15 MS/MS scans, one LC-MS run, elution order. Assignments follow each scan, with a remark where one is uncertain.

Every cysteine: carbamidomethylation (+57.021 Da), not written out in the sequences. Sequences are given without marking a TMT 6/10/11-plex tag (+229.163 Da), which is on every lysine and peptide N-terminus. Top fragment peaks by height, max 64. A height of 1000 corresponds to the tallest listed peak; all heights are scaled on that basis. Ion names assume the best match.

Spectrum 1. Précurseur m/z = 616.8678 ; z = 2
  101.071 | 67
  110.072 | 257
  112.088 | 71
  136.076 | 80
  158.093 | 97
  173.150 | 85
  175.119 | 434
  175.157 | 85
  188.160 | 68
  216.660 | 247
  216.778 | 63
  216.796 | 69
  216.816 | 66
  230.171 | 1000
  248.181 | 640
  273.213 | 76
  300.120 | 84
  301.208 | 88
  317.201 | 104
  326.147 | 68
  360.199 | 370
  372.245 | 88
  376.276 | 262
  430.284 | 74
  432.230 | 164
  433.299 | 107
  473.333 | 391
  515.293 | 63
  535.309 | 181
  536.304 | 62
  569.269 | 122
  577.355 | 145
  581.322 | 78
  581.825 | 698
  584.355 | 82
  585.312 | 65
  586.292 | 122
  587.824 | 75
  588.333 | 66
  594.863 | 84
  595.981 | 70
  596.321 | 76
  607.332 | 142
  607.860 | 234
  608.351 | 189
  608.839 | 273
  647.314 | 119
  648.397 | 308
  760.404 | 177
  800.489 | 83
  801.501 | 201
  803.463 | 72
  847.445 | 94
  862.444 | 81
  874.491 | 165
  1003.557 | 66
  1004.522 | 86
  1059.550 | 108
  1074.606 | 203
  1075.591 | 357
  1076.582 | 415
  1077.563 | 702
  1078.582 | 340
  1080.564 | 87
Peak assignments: tag ion 230.171 | y2 473.333 | y1 376.276 | prec-H2O^2+ 607.860 | y5 801.501 | prec-NH3^2+ 608.351 | b5 760.404 | b2 432.230 | b4 647.314 | b1 317.201
Candidate: SDTNLPK
Confidence: probable
Elemental formula: C48[13C]8H95N11[15N]2O17
Monoisotopic mass: 1231.7178 Da
Explained intensity: 24%
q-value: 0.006

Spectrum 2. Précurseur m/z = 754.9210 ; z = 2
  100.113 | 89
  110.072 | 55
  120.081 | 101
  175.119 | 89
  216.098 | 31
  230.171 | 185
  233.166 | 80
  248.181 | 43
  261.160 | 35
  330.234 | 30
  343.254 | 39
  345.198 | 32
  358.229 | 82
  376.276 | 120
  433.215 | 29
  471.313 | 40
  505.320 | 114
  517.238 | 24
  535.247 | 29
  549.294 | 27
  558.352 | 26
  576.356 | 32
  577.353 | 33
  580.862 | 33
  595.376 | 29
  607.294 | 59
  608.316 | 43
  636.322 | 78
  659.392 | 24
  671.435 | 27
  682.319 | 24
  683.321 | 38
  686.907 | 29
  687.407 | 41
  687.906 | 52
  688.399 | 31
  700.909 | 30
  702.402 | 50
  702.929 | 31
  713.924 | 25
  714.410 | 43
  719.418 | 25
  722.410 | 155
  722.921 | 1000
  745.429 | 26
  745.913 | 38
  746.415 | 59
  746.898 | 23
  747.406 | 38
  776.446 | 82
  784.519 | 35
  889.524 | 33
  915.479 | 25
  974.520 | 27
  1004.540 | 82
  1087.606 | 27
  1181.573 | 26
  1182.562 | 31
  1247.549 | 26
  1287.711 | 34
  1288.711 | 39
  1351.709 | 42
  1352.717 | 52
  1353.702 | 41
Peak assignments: prec-CH4SO^2+ 722.921 | tag ion 230.171 | y1 175.119 | b1 358.229 | prec-NH3^2+ 746.415 | b2 471.313 | prec-H2O^2+ 745.913 | b5 784.519 | a1 330.234 | b4 671.435 | b3 558.352
Candidate: QLSLLTTM[+15.9949]SNR
Confidence: probable
Elemental formula: C60[13C]4H114N17[15N]O21S
Monoisotopic mass: 1507.8231 Da
Explained intensity: 40%
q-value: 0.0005
Protein match: Vitamin D-binding protein (Gc, A0A8I5ZW66)
Residues: 202-212

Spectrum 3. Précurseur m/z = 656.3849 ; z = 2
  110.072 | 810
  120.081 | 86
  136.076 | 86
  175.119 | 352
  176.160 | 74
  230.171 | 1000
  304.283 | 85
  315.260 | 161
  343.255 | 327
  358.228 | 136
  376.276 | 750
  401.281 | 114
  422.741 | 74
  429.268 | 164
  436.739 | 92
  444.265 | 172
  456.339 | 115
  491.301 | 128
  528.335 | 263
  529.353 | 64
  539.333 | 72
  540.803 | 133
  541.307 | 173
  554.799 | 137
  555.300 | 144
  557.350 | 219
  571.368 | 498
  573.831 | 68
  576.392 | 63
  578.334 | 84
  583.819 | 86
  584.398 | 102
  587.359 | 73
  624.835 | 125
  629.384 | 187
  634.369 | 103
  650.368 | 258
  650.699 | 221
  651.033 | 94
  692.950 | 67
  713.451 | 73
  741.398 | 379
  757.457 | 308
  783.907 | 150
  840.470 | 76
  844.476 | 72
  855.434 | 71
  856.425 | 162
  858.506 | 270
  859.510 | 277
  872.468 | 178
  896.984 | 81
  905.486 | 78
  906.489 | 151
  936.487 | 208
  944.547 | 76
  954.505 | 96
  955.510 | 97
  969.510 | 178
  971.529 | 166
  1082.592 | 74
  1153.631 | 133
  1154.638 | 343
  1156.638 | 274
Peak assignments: tag ion 230.171 | y1 376.276 | b3 571.368 | y4 741.398 | b1 343.255 | b6 936.487 | y6 969.510 | y5 856.425 | a1 315.260 | y2 491.301 | b2 456.339 | imm(Y) 136.076 | y3 578.334
Candidate: LLDYSDK
Confidence: confident
Elemental formula: C54[13C]8H100N10[15N]2O18
Monoisotopic mass: 1310.7488 Da
Explained intensity: 34%
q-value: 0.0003
Protein match: Leucine rich repeat containing 40 (Lrrc40, A0A8I6GL58)
Residues: 403-409

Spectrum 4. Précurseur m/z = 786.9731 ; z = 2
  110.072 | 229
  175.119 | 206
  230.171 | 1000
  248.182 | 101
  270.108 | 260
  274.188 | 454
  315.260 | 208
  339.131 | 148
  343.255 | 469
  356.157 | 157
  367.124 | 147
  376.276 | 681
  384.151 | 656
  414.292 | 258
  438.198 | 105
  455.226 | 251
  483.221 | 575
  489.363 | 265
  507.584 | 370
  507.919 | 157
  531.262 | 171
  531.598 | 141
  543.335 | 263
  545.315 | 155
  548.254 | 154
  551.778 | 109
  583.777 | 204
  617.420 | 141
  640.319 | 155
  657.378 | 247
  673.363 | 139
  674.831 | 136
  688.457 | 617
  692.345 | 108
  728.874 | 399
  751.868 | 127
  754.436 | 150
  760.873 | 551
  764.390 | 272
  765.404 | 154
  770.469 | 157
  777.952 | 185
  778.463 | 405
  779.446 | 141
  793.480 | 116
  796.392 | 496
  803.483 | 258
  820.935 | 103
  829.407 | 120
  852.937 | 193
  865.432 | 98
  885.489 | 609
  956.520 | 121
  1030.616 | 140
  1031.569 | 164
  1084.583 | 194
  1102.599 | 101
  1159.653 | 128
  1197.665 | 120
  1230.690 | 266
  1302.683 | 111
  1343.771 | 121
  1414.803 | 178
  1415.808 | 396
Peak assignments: tag ion 230.171 | y1 376.276 | y4 688.457 | b6 885.489 | b1 343.255 | prec-NH3^2+ 778.463 | y9 1230.690 | y2 489.363 | b3 543.335 | y5 803.483 | b2 414.292 | b4 657.378 | a1 315.260 | b8 1084.583 | b5 770.469 | y3 617.420 | y7 1030.616 | y8 1159.653 | b7 956.520 | b9 1197.665
Candidate: LAENIDAQLK
Confidence: confident
Elemental formula: C64[13C]8H123N15[15N]2O21
Monoisotopic mass: 1571.9289 Da
Explained intensity: 41%
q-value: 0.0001
Protein match: Nuclear pore glycoprotein p62 (Nup62, P17955)
Residues: 439-448

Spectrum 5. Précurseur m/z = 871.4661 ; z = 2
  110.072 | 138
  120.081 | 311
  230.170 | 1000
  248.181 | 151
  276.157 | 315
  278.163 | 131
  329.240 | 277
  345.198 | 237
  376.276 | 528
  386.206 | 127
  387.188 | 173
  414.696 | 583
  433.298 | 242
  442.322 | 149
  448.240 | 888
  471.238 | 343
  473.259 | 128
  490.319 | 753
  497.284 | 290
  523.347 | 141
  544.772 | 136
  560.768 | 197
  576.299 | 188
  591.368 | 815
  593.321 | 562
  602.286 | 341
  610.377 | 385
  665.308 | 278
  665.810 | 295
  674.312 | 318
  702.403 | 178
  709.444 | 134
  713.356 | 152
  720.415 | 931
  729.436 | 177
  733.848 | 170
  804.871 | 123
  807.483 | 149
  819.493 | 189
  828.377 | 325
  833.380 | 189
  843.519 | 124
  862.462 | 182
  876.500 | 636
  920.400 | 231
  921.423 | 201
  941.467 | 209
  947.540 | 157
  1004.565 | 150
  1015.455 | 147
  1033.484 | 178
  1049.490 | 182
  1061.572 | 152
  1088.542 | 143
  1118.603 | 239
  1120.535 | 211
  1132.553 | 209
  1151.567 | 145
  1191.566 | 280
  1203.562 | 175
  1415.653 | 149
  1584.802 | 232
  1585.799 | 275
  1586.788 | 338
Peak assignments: tag ion 230.170 | y1 376.276 | y3 610.377 | imm(F) 120.081 | b1 345.198 | b7 920.400 | b9 1132.553 | prec-H2O^2+ 862.462 | b8 1033.484 | y2 523.347 | y4 709.444 | b3 473.259
Candidate: DGASCAELVSFK
Confidence: confident
Elemental formula: C70[13C]8H126N16[15N]2O24S
Monoisotopic mass: 1740.9122 Da
Explained intensity: 20%
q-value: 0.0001
Protein match: PCI domain-containing protein 2 (Pcid2, A0ABK0LYJ9)
Residues: 21-32

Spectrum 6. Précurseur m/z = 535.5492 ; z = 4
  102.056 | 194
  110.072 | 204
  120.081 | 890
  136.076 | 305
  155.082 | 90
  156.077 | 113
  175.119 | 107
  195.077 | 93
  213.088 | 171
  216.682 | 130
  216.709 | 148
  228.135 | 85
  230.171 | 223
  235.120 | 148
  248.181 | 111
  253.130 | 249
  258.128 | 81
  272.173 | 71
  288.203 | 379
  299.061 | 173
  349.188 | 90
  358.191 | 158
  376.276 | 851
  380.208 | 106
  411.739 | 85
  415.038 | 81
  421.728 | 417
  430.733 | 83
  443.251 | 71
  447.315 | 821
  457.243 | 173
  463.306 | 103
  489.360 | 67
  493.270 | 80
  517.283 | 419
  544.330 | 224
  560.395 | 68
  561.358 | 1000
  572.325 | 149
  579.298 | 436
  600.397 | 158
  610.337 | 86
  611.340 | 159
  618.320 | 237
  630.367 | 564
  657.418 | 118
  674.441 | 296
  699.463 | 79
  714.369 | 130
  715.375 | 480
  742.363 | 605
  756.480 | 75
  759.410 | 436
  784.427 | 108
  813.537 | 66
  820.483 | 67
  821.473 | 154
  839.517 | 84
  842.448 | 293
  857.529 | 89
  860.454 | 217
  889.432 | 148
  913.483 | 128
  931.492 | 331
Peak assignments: y1 376.276 | y2 447.315 | y10-NH3^2+ 715.375 | imm(Y) 136.076 | tag ion 230.171 | imm(H) 110.072 | imm(E) 102.056 | y5 821.473 | b5^2+ 411.739 | b6^2+ 493.270 | y3 560.395
Candidate: VNIHEYYLGNM[+15.9949]LAK
Confidence: probable
Elemental formula: C92[13C]8H157N21[15N]2O26S
Monoisotopic mass: 2138.1600 Da
Explained intensity: 24%
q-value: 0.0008
Protein match: Endoplasmic reticulum lectin (Erlec1, A6JQD3)
Residues: 144-157
Apparently also in the isolation window: YGEYFPGTGDLR [z=3] - y1 175.119 | y2 288.203 | b3 579.298 | y6 618.320 | b4 742.363 | b5 889.432

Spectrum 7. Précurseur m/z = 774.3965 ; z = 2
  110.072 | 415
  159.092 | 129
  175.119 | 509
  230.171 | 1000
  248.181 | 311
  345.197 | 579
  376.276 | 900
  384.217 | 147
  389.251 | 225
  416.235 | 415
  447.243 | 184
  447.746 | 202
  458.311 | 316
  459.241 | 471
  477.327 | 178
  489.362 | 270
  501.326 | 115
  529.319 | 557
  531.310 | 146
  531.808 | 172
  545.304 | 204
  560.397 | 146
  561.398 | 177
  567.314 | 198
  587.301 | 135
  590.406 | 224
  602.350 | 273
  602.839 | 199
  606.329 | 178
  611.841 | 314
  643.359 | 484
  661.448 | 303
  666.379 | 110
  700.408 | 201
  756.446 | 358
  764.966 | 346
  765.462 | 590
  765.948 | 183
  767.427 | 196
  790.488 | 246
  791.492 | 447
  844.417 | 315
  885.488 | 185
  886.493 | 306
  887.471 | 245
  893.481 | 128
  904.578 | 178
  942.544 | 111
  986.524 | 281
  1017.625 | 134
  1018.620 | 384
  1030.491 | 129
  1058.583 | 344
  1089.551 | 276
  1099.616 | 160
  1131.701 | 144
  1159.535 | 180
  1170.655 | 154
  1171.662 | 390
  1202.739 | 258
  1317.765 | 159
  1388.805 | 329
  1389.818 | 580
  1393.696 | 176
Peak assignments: tag ion 230.171 | y1 175.119 | b2 459.241 | b5 844.417 | y8 1089.551 | y3 389.251 | b7 1159.535 | b3 587.301 | imm(W) 159.092 | b6 1030.491
Candidate: NDQWAWETLR
Confidence: probable
Elemental formula: C67[13C]4H103N18[15N]O20
Monoisotopic mass: 1546.7731 Da
Explained intensity: 18%
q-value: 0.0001
Protein match: Rho-associated protein kinase 1 (Rock1, Q63644)
Residues: 340-349

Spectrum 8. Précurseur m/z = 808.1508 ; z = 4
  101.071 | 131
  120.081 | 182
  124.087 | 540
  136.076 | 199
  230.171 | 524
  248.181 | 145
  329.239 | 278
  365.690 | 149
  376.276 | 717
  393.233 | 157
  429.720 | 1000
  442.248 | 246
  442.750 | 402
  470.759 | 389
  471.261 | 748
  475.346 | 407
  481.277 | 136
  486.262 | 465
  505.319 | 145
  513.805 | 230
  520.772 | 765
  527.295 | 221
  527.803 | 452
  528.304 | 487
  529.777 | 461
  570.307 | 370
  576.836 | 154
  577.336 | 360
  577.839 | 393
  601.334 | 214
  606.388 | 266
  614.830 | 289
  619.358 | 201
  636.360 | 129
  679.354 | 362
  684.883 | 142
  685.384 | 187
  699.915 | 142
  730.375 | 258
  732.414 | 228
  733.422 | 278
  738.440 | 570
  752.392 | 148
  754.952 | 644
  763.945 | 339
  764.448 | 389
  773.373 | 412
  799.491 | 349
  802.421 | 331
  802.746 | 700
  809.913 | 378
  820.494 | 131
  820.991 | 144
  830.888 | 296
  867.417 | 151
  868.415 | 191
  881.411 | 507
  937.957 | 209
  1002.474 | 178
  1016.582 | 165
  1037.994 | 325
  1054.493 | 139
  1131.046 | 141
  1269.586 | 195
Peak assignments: b5^2+ 429.720 | b7-H2O^2+ 520.772 | y1 376.276 | tag ion 230.171 | b6^2+ 486.262 | b7^2+ 529.777 | y2 475.346 | b8-H2O^2+ 570.307 | b10^2+ 679.354 | b9^2+ 614.830 | y4-NH3 733.422 | b4 730.375 | b3 601.334 | imm(Y) 136.076 | imm(F) 120.081 | b4^2+ 365.690 | b18-H2O^2+ 1131.046 | imm(Q) 101.071
Candidate: AYHEQLSVAEITSSCFEPNSQM[+15.9949]VK
Confidence: probable
Elemental formula: C134[13C]8H223N33[15N]2O46S2
Monoisotopic mass: 3228.5837 Da
Explained intensity: 34%
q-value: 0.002

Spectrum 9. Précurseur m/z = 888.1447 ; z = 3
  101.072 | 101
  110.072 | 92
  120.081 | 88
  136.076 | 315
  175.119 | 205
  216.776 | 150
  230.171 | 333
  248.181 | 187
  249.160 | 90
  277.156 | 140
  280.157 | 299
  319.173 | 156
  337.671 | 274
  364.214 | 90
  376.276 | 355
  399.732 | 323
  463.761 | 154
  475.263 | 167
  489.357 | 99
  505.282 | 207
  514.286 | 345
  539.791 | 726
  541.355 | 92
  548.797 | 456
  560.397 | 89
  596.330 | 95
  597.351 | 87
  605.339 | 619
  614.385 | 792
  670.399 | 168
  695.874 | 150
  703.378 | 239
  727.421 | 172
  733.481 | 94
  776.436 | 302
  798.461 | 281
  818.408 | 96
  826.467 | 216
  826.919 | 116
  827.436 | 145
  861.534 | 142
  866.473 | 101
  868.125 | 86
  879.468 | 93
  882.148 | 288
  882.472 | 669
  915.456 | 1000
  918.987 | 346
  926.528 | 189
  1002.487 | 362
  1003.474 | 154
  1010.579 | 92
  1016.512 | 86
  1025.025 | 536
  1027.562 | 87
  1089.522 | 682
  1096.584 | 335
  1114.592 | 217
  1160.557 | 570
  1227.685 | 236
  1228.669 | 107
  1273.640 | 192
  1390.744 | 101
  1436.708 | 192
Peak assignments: b3 614.385 | prec-NH3^3+ 882.472 | y18^2+ 1025.025 | y16^2+ 918.987 | tag ion 230.171 | y4^2+ 280.157 | prec-H2O^3+ 882.148 | y5^2+ 337.671 | b5 826.467 | y1 175.119 | y14^2+ 826.919 | imm(Q) 101.072 | y14-NH3^2+ 818.408 | b7 1010.579 | b3-NH3 597.351 | y18-NH3^2+ 1016.512
Candidate: RLDPDAIPSPIQVIEDDRNNR
Confidence: possible
Could also be: RIDPDAIPSPIQVIEDDRNNR - possible

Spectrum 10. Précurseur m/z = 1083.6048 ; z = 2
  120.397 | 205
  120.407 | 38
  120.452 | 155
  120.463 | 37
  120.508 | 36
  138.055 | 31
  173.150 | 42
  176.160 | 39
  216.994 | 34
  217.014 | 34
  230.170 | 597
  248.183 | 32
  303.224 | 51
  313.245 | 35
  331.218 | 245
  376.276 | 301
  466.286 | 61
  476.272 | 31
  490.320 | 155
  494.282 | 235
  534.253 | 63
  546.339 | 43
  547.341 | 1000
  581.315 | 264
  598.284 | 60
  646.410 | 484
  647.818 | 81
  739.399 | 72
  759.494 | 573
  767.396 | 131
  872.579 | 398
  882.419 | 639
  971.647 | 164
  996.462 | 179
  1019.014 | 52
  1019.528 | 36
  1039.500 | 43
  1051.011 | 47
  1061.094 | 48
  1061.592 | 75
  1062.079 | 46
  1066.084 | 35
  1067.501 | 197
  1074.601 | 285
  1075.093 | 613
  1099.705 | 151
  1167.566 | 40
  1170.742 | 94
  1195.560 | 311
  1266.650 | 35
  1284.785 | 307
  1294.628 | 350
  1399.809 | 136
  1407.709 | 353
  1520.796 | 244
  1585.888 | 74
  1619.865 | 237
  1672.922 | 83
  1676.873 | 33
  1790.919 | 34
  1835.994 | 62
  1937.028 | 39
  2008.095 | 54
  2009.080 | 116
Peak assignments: y3 547.341 | b5 882.419 | prec-NH3^2+ 1075.093 | tag ion 230.170 | y5 759.494 | y4 646.410 | y6 872.579 | b10 1407.709 | b9 1294.628 | b8 1195.560 | y10 1284.785 | y1 376.276 | prec-H2O^2+ 1074.601 | b3 581.315 | b1 331.218 | b11 1520.796 | b12 1619.865 | b2 494.282 | b7 1067.501 | b6 996.462 | y7 971.647 | y2 490.320 | y8 1099.705 | y11 1399.809 | b4 767.396 | y9 1170.742 | y13 1672.922 | y12 1585.888 | a4 739.399 | y14 1835.994 | a2 466.286 | a1 303.224 | a7 1039.500 | a8 1167.566 | b14 1790.919 | b13 1676.873 | b2-H2O 476.272
Candidate: TYSWDNAQVLLVGNK
Confidence: possible
Could also be: TYSWDNAQVILVGNK - unlikely

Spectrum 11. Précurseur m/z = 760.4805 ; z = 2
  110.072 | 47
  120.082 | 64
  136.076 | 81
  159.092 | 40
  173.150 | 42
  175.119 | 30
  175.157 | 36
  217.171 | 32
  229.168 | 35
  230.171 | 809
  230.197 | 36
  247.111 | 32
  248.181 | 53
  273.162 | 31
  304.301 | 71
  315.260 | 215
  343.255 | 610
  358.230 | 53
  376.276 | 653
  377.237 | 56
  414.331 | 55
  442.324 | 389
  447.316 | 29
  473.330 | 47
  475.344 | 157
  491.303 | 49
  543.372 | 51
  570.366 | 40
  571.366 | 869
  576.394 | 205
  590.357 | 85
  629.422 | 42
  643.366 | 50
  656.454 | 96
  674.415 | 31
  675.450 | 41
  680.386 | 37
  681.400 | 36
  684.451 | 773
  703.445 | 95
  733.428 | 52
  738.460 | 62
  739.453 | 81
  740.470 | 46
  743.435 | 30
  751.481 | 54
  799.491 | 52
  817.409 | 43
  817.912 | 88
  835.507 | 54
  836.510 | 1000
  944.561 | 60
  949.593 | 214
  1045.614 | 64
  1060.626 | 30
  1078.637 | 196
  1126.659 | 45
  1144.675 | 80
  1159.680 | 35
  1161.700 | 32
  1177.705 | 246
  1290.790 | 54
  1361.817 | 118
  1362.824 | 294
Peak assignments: y5 836.510 | b3 571.366 | tag ion 230.171 | b4 684.451 | y1 376.276 | b1 343.255 | b2 442.324 | y8 1177.705 | a1 315.260 | y6 949.593 | y3 576.394 | y7 1078.637 | y2 475.344 | a4 656.454 | y4 739.453 | imm(Y) 136.076 | b8 1144.675 | b7 1045.614 | b6 944.561 | a2 414.331 | prec-H2O^2+ 751.481 | a3 543.372 | y7-H2O 1060.626
Candidate: LVELPYTVK
Confidence: confident
Elemental formula: C67[13C]8H124N12[15N]2O18
Monoisotopic mass: 1518.9427 Da
Explained intensity: 76%
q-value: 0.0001
Protein match: tRNA N6-adenosine threonylcarbamoyltransferase (Osgep, Q9WVS2)
Residues: 190-198

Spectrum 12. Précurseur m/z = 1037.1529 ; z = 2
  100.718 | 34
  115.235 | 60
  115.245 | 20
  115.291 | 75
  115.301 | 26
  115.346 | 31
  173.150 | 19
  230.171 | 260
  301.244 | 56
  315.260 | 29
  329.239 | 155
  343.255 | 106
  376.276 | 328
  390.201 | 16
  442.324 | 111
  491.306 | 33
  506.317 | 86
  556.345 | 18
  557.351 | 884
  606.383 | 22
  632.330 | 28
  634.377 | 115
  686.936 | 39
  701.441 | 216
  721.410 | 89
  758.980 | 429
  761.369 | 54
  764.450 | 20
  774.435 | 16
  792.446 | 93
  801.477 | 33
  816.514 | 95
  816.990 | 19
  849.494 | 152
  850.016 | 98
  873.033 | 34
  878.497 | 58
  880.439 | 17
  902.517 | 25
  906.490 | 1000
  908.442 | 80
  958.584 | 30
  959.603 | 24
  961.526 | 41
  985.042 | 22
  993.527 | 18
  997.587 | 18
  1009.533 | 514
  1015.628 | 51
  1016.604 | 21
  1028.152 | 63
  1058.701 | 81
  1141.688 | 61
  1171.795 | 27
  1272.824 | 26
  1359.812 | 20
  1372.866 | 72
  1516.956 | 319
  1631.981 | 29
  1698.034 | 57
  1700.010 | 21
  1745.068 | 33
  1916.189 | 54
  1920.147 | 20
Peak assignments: b3 557.351 | y9^2+ 758.980 | y1 376.276 | y9 1516.956 | tag ion 230.171 | y4 701.441 | b1 329.239 | b2 442.324 | y5 1058.701 | b8 1372.866 | prec-H2O^2+ 1028.152 | b11 1698.034 | a1 301.244 | b8^2+ 686.936 | y11^2+ 873.033 | b5 801.477 | y2 491.306 | y11 1745.068 | y10 1631.981 | y6 1171.795 | y7 1272.824 | b6 902.517 | b7-H2O 997.587
Candidate: VLDPFTIKPLDK
Confidence: confident
Elemental formula: C90[13C]12H168N17[15N]3O24
Monoisotopic mass: 2072.2854 Da
Explained intensity: 50%
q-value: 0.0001
Protein match: Transketolase (Tkt, P50137)
Residues: 531-542

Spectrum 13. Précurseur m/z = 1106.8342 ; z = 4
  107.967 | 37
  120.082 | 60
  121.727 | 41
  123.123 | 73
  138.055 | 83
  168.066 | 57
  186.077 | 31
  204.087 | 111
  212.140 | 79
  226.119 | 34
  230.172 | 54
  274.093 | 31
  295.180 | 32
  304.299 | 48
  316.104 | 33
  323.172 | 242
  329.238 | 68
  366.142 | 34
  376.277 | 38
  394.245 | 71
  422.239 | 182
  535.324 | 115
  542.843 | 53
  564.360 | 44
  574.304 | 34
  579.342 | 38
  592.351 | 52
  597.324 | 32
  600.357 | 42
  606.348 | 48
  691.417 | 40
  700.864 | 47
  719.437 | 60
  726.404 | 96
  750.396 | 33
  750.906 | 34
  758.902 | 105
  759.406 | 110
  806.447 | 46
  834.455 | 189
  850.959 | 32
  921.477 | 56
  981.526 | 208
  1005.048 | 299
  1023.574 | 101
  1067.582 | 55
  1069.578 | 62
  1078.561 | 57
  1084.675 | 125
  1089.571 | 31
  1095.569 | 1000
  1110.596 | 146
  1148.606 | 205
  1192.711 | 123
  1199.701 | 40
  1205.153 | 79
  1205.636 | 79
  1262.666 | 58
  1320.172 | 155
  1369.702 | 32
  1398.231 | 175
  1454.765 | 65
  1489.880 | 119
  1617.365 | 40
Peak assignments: b7 1095.569 | y16^2+ 1005.048 | int. PPQ 323.172 | b6 981.526 | y19^2+ 1148.606 | b5 834.455 | int. PPQV 422.239 | y24^2+ 1398.231 | y22^2+ 1320.172 | y29^3+ 1110.596 | y8 1084.675 | int. PPQVL 535.324 | y20^2+ 1205.153 | b1 329.238 | y25^2+ 1454.765 | y17^2+ 1069.578 | b4 719.437 | imm(F) 120.082 | y21^2+ 1262.666 | b7-NH3 1078.561 | a7 1067.582 | tag ion 230.172 | y8^2+ 542.843 | int. PPQVLG 592.351 | b3 606.348 | y9^2+ 600.357 | y9 1199.701 | int. PQ 226.119 | y23^2+ 1369.702 | y18-NH3^2+ 1089.571
Candidate: VYNLDFNPPQVLGVDDITGEPLVQQEDDKPEALAAR
Confidence: probable
Elemental formula: C191[13C]8H313N47[15N]2O64
Monoisotopic mass: 4423.2953 Da
Explained intensity: 67%
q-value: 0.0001
Protein match: Adenylate kinase 4, mitochondrial (Ak4, Q9WUS0)
Residues: 135-170

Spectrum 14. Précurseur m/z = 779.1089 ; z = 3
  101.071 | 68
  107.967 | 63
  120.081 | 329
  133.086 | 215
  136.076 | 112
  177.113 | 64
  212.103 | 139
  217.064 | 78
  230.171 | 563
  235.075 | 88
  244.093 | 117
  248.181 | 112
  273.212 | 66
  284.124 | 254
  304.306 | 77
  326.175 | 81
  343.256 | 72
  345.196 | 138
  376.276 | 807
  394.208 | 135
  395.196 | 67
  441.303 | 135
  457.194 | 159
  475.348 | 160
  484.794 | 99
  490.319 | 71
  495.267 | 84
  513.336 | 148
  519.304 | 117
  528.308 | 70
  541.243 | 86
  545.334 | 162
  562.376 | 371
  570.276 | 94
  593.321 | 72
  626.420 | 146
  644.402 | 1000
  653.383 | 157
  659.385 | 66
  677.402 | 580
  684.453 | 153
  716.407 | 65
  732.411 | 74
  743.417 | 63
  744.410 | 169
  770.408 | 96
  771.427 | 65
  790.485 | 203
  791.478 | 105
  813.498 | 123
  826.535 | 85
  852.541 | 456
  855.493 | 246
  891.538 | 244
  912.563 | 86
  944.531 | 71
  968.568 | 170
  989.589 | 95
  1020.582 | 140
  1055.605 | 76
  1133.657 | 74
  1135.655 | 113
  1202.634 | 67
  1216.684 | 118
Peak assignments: b4 644.402 | y1 376.276 | y4 677.402 | tag ion 230.171 | y3 562.376 | b6 855.493 | y6 891.538 | y5 790.485 | b7 968.568 | b3 545.334 | y2 475.348 | y7 1020.582 | int. PN 212.103 | int. SM[+15.9949] 235.075 | int. SM[+15.9949]-H2O 217.064 | b8 1055.605 | y11-NH3^2+ 732.411 | y8 1133.657 | b1 343.256 | b9 1202.634 | y4-H2O 659.385
Candidate: LMAVPNLSM[+15.9949]LETIDSVK
Confidence: confident
Elemental formula: C97[13C]8H181N21[15N]2O31S2
Monoisotopic mass: 2334.2944 Da
Explained intensity: 51%
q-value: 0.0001
Protein match: Pyridoxal phosphate homeostasis protein (Plpbp, A0ABK0LN13)
Residues: 105-121

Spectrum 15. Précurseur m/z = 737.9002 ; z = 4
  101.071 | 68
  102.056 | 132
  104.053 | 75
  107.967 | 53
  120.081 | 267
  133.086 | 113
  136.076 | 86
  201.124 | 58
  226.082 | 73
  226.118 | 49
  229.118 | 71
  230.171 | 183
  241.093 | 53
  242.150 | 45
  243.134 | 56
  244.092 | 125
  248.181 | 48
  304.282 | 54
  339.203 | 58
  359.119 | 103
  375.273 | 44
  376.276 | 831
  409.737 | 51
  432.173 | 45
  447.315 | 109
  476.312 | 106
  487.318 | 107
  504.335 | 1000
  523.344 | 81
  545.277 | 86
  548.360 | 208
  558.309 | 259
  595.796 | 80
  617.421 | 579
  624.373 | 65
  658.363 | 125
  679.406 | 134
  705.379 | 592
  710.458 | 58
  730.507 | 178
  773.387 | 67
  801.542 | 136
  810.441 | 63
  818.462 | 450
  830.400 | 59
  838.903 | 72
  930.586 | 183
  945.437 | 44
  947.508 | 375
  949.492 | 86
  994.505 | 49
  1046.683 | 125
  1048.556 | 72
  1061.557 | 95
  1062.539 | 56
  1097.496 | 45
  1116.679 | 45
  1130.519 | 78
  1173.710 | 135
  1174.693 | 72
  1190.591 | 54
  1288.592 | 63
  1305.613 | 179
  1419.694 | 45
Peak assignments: y2 504.335 | y1 376.276 | b4 705.379 | y3 617.421 | b5 818.462 | b6 947.508 | imm(F) 120.081 | b3 558.309 | y6 930.586 | tag ion 230.171 | b9 1305.613 | y4 730.507 | y5 801.542 | y9 1173.710 | imm(E) 102.056 | int. EN 244.092 | int. NED 359.119 | b7 1061.557 | int. EN-H2O 226.082 | int. DL 229.118 | imm(Q) 101.071 | b9-NH3 1288.592 | int. DL-CO 201.124 | int. LE 243.134 | b8 1190.591 | y8 1116.679 | int. LQ 242.150
Candidate: QEAFLENEDLGNSVGSVEALLQK
Confidence: confident
Elemental formula: C123[13C]8H212N30[15N]2O44
Monoisotopic mass: 2947.5544 Da
Explained intensity: 69%
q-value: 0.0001
Protein match: Spectrin alpha chain, erythrocytic 1 (Spta1, D4A678)
Residues: 493-515

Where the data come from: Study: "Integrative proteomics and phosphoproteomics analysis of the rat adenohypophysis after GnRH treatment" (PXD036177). Material from Rattus norvegicus was analysed. Conditions of this sample: material: adenohypophysis; multiplexed conditions: negative control and GnRH (gonadorelin) treated. Protease: trypsin. Fragment spectra were generated by HCD and measured on Q Exactive HF.